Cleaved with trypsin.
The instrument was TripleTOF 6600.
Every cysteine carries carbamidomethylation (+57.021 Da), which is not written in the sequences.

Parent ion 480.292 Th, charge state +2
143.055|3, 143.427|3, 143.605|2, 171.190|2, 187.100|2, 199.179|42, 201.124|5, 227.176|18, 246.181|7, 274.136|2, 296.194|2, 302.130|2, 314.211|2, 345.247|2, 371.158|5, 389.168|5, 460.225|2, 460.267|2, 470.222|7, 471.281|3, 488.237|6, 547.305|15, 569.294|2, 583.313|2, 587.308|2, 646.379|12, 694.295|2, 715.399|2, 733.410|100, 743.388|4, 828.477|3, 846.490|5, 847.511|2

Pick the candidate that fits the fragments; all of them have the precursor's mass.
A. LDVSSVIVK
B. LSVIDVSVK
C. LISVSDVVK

Answer: C
Per candidate, the matched b and y ions number 2 for A, 4 for B and 8 for C.

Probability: 0.99
Interpreted peaks:
- a2, 199.179
- internal IS, 201.124
- b2, 227.176
- y2, 246.181
- b3-H2O, 296.194
- b3, 314.211
- y3, 345.247
- internal SVSD, 389.168
- parent-H2O 2+, 471.281
- y5, 547.305
- y6, 646.379
- y7-H2O, 715.399
- y7, 733.410
- y8-H2O, 828.477
- y8, 846.490